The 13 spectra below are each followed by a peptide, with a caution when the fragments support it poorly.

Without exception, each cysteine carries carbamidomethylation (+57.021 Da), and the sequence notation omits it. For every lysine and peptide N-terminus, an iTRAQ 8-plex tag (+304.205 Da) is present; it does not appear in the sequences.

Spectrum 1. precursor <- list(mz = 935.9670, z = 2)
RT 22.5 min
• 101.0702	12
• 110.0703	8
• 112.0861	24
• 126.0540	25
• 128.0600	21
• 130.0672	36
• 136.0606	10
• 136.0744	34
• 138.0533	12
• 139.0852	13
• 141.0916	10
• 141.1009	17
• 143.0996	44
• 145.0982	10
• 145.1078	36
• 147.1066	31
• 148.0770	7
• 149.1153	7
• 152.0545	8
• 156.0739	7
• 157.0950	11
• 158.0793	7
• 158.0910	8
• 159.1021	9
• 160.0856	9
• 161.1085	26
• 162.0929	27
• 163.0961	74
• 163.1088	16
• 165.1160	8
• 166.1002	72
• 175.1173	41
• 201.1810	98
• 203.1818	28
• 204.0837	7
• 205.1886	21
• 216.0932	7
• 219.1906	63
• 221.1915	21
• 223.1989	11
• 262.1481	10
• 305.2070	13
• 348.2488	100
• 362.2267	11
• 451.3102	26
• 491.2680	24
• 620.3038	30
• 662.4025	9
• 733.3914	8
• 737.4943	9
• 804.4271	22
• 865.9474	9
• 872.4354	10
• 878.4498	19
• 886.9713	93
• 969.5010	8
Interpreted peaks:
y1	175.1173
y2	262.1481
b1	362.2267
b2	491.2680
b3	620.3038
b4	733.3914
b5	804.4271
y1-NH3	158.0910
y9-H3PO4	969.5010
precursor-H3PO4(2+)	886.9713
immonium Q	101.0702
immonium R-NH3	112.0861
tag ion	305.2070
Best hit: GEELAPQAS(+79.97)RVSSR
Probability correct: 50%
Alternative assignments: GEELAPQASRVS(+79.97)SR, 25%; GEELAPQASRVSS(+79.97)R, 15%

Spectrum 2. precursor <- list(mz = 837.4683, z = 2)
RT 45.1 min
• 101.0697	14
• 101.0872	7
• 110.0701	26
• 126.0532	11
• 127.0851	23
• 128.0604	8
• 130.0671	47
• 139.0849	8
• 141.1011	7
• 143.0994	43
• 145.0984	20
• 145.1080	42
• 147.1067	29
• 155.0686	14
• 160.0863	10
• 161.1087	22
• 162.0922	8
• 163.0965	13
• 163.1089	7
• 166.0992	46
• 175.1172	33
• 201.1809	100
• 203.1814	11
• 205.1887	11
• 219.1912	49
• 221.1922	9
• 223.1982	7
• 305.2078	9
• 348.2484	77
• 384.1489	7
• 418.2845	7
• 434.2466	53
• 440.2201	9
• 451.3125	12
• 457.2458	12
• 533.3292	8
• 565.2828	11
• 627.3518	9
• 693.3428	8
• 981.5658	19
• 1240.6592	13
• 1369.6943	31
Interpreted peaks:
y1	175.1172
y5	457.2458
y7	627.3518
y11	981.5658
y13	1240.6592
b1	434.2466
b2	565.2828
b3	693.3428
y5-NH3	440.2201
immonium Q	101.0697
tag ion	305.2078
Best hit: EMQGVVVAVGPGAR
Probability correct: 90%
Alternative assignments: none found
Precursor error: -1.0 ppm
Bond coverage: 6 of 13
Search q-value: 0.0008

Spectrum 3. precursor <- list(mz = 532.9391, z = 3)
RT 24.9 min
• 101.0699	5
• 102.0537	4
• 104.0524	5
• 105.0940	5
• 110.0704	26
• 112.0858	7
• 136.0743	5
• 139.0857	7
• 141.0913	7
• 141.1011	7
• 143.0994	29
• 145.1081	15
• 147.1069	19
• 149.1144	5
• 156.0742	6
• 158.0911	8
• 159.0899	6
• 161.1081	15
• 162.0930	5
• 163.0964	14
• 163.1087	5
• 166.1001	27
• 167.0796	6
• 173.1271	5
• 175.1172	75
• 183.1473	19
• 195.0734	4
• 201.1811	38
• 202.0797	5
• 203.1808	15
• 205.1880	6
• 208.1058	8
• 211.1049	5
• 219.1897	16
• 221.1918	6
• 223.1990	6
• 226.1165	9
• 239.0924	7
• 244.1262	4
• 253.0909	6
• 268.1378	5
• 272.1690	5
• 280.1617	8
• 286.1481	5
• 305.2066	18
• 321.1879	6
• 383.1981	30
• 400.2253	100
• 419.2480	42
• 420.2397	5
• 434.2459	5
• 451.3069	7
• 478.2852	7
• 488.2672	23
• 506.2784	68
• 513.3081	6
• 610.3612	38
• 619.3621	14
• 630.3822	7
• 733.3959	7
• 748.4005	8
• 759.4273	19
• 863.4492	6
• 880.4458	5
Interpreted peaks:
y1	175.1172
y3	400.2253
y4	513.3081
y5	610.3612
b1	419.2480
b2	506.2784
b3	619.3621
b4	733.3959
y1-NH3	158.0911
y2-NH3	286.1481
y3-NH3	383.1981
y8-H3PO4	880.4458
b2-H2O	488.2672
a2	478.2852
internal NS	202.0797
internal PQ	226.1165
immonium Q	101.0699
immonium R-NH3	112.0858
tag ion	305.2066
Best hit: NSLNSS(+79.97)PLPQR
Probability correct: 90%
Alternative assignments: NSLNS(+79.97)SPLPQR, 10%
Precursor error: -1.3 ppm
Bond coverage: 8 of 10

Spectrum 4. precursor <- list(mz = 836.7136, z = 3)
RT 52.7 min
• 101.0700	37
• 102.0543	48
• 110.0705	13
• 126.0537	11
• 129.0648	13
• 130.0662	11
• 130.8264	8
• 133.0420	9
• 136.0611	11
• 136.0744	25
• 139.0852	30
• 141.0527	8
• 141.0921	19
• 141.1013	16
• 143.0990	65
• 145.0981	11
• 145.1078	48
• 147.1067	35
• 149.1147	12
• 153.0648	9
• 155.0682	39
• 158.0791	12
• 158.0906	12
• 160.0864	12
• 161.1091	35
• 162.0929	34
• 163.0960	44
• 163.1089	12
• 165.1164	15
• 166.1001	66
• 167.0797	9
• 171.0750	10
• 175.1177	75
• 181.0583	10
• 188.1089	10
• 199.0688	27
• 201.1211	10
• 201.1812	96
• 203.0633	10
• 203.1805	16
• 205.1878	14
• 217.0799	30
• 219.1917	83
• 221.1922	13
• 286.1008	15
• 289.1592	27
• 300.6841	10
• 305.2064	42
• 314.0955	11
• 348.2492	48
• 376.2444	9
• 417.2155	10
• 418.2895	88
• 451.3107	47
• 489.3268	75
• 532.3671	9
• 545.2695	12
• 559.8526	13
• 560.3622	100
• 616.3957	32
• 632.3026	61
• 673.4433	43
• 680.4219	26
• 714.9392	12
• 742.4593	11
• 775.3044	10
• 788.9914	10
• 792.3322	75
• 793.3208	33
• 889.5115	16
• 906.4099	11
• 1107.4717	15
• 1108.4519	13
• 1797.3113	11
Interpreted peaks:
y1	175.1177
y2	289.1592
y3	417.2155
y4	545.2695
y5	632.3026
y6	792.3322
y9	1107.4717
b1	418.2895
b2	489.3268
b3	560.3622
b4	673.4433
b6	889.5115
y1-NH3	158.0906
y6-NH3	775.3044
b5-H2O	742.4593
a3	532.3671
immonium Q	101.0700
immonium E	102.0543
immonium C(cam)	133.0420
tag ion	305.2064
Best hit: LAALSET(+79.97)DSESDICSQQNR
Probability correct: 45%
Alternative assignments: LAALSETDS(+79.97)ESDICSQQNR, 35%; LAALS(+79.97)ETDSESDICSQQNR, 15%

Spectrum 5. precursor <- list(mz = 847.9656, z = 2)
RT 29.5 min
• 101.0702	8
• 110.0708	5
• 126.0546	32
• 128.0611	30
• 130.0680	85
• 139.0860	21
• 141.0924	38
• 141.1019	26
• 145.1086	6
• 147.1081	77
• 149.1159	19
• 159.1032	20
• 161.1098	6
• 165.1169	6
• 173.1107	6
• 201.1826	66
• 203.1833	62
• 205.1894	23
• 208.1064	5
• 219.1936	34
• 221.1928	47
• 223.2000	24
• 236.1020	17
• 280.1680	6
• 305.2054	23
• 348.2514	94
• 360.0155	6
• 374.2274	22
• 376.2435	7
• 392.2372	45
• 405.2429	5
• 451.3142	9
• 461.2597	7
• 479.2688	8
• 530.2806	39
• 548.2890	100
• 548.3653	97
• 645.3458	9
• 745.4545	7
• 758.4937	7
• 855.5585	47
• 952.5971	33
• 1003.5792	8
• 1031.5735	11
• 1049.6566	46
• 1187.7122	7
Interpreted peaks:
y1	451.3142
y2	548.3653
y4	758.4937
y5	855.5585
y6	952.5971
y7	1049.6566
b1	392.2372
b2	479.2688
b2-H2O	461.2597
b3-H3PO4	548.2890
b4-H3PO4	645.3458
internal PPPL	405.2429
Best hit: SSS(+79.97)PPPPLPK
Probability correct: 98%
Alternative assignments: none found
Precursor error: -5.8 ppm
Bond coverage: 8 of 9
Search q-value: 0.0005

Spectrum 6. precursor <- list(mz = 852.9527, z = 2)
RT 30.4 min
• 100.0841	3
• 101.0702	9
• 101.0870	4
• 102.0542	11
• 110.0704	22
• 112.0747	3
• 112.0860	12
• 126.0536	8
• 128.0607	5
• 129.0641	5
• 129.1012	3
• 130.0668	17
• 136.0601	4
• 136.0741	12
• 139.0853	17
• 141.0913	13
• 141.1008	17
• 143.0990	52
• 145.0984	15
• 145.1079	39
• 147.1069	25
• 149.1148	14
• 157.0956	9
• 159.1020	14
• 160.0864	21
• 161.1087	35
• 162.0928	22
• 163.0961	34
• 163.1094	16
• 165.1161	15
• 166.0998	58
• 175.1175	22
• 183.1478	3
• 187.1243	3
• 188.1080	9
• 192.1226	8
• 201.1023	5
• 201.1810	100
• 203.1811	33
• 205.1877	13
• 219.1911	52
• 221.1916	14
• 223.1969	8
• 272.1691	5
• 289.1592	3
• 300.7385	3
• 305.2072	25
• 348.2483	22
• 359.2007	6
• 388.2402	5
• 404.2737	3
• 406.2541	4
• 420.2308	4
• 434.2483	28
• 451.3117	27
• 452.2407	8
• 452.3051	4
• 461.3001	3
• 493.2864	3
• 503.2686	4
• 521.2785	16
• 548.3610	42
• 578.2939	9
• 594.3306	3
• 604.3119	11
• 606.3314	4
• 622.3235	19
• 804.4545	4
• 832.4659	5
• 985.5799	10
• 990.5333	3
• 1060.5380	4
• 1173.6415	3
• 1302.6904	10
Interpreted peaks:
y1	451.3117
y2	548.3610
b1	434.2483
b2	521.2785
b3	622.3235
b5	832.4659
b7	990.5333
y7-H3PO4	985.5799
b2-H2O	503.2686
b3-H2O	604.3119
a1	406.2541
a2	493.2864
a3	594.3306
immonium E	102.0542
tag ion	305.2072
Best hit: ESTPLSAS(+79.97)PK
Probability correct: 90%
Alternative assignments: ESTPLS(+79.97)ASPK, 5%
Precursor error: -2.8 ppm
Bond coverage: 7 of 9
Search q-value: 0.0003

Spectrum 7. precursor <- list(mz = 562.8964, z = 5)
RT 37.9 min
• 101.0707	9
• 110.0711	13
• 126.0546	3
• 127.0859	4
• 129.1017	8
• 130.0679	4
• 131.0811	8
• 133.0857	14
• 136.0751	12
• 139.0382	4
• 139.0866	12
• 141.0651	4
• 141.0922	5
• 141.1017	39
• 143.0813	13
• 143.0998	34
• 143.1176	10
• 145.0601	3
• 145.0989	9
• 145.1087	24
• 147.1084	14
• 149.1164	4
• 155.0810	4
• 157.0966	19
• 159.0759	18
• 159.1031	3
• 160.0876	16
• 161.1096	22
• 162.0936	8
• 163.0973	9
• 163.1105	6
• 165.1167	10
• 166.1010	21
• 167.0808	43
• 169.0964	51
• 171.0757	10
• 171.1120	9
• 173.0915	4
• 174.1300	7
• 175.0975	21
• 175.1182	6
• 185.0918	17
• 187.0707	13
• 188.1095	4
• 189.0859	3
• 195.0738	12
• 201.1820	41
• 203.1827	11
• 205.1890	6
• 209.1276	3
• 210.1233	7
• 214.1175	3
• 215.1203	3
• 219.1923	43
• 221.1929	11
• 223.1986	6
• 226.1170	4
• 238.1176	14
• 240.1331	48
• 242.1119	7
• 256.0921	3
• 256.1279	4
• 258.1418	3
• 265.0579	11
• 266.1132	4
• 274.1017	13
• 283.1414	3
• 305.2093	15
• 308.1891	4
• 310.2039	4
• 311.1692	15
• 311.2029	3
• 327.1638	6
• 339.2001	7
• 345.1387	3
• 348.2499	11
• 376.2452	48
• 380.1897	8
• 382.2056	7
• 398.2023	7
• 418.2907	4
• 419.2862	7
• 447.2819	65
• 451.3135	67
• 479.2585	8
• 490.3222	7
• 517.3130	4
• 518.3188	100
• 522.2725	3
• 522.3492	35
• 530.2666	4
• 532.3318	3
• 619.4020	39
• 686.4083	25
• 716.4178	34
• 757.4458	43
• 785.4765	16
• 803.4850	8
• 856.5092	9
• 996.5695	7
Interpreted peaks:
y1	451.3135
y2	522.3492
y3	619.4020
y3(2+)	310.2039
y5	803.4850
b1	376.2452
b2	447.2819
b3	518.3188
b5	686.4083
b6	757.4458
b7	856.5092
y5-H2O	785.4765
b9-H3PO4	996.5695
a1	348.2499
a2	419.2862
a3	490.3222
internal AAA	214.1175
internal ASP-H2O	238.1176
internal AAP	240.1331
internal SAD-H2O	256.0921
internal ASP	256.1279
internal SAD	274.1017
internal AAPA	311.1692
internal PAAV	339.2001
internal SADA	345.1387
internal PAAAA	382.2056
tag ion	305.2093
Best hit: AAAPAAVAS(+79.97)PAAAATSADASPSPAK
Probability correct: 85%
Alternative assignments: other, 15%
Precursor error: -0.6 ppm
Bond coverage: 10 of 24
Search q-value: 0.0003

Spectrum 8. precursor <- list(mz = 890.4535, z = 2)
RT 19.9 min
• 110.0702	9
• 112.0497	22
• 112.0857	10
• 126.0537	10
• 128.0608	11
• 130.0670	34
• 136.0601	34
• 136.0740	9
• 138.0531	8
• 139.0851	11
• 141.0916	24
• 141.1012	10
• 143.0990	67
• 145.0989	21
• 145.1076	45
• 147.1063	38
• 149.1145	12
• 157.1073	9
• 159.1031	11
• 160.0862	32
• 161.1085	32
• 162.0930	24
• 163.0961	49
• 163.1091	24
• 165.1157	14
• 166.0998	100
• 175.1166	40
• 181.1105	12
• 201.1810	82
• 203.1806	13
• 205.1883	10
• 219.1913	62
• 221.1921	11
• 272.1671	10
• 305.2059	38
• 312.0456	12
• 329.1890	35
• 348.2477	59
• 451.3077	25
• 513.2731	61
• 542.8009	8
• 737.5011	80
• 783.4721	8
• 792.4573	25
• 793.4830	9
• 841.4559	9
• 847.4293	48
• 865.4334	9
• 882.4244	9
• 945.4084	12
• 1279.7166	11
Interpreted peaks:
y1	175.1166
y3	329.1890
y5	513.2731
b1	737.5011
y1-H2O	157.1073
y9-H3PO4	945.4084
precursor-H3PO4(2+)	841.4559
immonium R-NH3	112.0857
Best hit: KPS(+79.97)VS(+79.97)PSPGR
Probability correct: 80%
Alternative assignments: KPSVS(+79.97)PS(+79.97)PGR, 5%; other, 15%

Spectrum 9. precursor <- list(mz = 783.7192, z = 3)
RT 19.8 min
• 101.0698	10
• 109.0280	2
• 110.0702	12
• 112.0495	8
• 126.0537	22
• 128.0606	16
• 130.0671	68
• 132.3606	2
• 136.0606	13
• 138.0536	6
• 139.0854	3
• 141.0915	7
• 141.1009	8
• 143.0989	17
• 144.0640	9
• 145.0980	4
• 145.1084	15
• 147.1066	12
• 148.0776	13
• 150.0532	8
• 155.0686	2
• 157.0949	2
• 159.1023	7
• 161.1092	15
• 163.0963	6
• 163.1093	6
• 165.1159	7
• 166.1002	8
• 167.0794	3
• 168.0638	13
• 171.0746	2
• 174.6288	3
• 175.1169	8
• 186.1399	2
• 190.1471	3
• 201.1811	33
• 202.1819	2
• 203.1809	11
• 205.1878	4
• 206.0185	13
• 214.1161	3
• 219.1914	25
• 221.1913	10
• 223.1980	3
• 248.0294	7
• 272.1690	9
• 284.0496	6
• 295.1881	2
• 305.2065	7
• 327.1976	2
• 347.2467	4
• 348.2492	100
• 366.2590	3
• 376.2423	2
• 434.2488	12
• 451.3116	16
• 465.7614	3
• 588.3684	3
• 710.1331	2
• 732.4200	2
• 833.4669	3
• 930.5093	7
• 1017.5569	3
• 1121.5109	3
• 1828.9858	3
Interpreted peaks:
y1	451.3116
y2	588.3684
y4	732.4200
y5	833.4669
y6	930.5093
y6(2+)	465.7614
y7	1017.5569
b1	434.2488
b10-H3PO4	1121.5109
immonium H	110.0702
tag ion	305.2065
Best hit: ETGSGGS(+79.97)TGTLSPTGSHK
Probability correct: 25%
Alternative assignments: ETGS(+79.97)GGSTGTLSPTGSHK, 25%; ET(+79.97)GSGGSTGTLSPTGSHK, 15%; ETGSGGST(+79.97)GTLSPTGSHK, 10%; other, 25%

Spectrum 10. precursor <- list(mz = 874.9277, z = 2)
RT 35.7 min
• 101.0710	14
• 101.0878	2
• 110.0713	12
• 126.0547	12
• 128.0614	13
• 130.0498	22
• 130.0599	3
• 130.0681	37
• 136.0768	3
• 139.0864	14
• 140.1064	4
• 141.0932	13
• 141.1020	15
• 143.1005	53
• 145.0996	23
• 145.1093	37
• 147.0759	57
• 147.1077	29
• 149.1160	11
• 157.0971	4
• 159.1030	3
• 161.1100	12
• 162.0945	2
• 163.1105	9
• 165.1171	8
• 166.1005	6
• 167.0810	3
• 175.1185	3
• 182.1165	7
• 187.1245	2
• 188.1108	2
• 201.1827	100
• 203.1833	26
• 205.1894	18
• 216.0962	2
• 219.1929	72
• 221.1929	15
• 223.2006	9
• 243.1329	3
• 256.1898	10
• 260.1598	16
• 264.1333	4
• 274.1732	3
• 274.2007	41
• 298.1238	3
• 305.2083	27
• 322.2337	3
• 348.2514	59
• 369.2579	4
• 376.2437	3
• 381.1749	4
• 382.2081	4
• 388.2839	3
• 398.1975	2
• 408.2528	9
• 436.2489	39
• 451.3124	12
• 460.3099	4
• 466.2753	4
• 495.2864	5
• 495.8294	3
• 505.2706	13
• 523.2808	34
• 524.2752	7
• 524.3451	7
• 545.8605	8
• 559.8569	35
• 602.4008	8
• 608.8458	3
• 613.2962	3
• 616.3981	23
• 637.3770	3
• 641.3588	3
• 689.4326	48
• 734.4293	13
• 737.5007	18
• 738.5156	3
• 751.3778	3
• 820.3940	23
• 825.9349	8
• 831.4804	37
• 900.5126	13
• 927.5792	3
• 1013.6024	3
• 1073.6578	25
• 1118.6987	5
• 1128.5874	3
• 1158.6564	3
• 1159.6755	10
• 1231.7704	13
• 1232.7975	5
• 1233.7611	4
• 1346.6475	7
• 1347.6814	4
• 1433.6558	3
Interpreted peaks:
y1	451.3124
y3	637.3770
y4	734.4293
y5	831.4804
b1	436.2489
b2	523.2808
b4	751.3778
y8-H3PO4	1128.5874
b2-H2O	505.2706
b5-H3PO4	820.3940
a1	408.2528
a2	495.2864
precursor-H3PO4(2+)	825.9349
tag ion	305.2083
Best hit: MSPMS(+79.97)PPGEK
Probability correct: 99%
Alternative assignments: none found
Precursor error: -5.2 ppm
Bond coverage: 7 of 9
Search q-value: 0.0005

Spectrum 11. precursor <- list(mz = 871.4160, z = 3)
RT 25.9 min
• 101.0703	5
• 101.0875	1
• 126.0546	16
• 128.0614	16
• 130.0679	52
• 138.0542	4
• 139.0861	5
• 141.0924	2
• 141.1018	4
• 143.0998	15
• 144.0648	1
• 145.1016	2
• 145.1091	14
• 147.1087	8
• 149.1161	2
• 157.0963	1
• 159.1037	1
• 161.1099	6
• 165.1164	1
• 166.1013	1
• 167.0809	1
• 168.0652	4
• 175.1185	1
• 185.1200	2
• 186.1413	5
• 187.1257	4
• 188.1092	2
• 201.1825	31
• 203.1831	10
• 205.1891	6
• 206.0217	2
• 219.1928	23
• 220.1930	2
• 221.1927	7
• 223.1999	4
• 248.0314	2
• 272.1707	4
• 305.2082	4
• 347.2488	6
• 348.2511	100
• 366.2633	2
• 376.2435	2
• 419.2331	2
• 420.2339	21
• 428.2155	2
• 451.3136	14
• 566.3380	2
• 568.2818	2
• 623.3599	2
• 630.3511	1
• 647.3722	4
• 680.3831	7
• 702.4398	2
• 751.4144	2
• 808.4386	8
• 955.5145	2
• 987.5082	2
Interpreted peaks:
y1	451.3136
y2	566.3380
y3	623.3599
y4	680.3831
y5	751.4144
y6	808.4386
y7	955.5145
b1	420.2339
b3	647.3722
b3-NH3	630.3511
b7-H3PO4	987.5082
tag ion	305.2082
Best hit: DARPSSS(+79.97)PSASTEFGAGGDK
Probability correct: 35%
Alternative assignments: DARPSSSPSAS(+79.97)TEFGAGGDK, 15%; DARPSSSPS(+79.97)ASTEFGAGGDK, 10%; DARPSSSPSAST(+79.97)EFGAGGDK, 10%; other, 30%

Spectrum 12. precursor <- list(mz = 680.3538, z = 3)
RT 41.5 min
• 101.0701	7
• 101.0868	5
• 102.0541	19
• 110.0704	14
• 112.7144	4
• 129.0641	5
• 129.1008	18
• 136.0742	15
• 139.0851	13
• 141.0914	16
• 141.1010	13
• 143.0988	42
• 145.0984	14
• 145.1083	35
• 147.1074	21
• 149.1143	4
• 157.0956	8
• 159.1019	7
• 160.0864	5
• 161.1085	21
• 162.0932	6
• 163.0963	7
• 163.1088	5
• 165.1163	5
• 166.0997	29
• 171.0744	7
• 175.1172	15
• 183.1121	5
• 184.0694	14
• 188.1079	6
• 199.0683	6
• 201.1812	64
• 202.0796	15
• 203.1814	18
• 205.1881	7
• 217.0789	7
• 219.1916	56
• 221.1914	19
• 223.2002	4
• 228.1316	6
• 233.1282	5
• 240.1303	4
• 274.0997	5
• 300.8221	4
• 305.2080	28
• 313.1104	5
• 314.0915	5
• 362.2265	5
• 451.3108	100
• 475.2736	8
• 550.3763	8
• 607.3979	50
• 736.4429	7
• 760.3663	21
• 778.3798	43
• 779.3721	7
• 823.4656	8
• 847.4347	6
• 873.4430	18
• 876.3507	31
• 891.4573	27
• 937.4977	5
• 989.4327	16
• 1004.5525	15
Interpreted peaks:
y1	451.3108
y2	550.3763
y3	607.3979
y4	736.4429
y5	823.4656
b5	876.3507
b6	989.4327
b2-H3PO4	475.2736
b5-H3PO4	778.3798
b6-H3PO4	891.4573
internal SEG	274.0997
immonium E	102.0541
tag ion	305.2080
Best hit: TS(+79.97)STDLINSEGVK
Probability correct: 40%
Alternative assignments: TSS(+79.97)TDLINSEGVK, 25%; TSST(+79.97)DLINSEGVK, 20%; T(+79.97)SSTDLINSEGVK, 15%

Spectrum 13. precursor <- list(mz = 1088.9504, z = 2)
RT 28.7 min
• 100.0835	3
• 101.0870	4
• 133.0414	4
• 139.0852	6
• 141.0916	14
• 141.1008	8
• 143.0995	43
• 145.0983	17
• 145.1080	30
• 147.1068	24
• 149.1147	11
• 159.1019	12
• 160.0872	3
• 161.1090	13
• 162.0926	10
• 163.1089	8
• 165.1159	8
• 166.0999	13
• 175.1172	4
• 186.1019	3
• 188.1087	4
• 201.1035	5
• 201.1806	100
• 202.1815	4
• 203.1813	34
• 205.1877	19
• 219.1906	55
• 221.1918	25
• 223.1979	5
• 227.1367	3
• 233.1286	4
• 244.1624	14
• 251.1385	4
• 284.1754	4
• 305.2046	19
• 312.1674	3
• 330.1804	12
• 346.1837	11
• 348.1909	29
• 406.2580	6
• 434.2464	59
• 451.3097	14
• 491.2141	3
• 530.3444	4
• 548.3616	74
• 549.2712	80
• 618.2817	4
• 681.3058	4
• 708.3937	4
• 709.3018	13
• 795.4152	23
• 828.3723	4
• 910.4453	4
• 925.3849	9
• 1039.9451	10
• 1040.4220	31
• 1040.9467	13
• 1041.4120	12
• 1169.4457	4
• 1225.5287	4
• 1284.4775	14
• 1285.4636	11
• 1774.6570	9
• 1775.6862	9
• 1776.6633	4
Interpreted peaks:
y1	451.3097
y2	548.3616
y3	708.3937
y4	795.4152
y5	910.4453
b1	434.2464
b2	549.2712
b3	709.3018
b5-H3PO4	925.3849
b6-H3PO4	1040.4220
b7-H3PO4	1169.4457
b8-H3PO4	1284.4775
a1	406.2580
a3	681.3058
precursor-H3PO4(2+)	1039.9451
immonium C(cam)	133.0414
Best hit: EDCFS(+79.97)DEDSCPK
Probability correct: 99%
Alternative assignments: none found
Precursor error: -4.1 ppm
Bond coverage: 8 of 11
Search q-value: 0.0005

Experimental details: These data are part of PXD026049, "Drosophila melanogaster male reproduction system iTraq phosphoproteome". The material is from Drosophila melanogaster. The sample: material: male reproductive system (testis, accessory gland, ejaculatory duct, ejaculatory bulb); extract: TiO2 phosphopeptide enrichment; mixed conditions: Wolbachia wMel-infected and uninfected males, 3 replicates each. Protease used: trypsin. These are HCD spectra acquired on Q Exactive HF.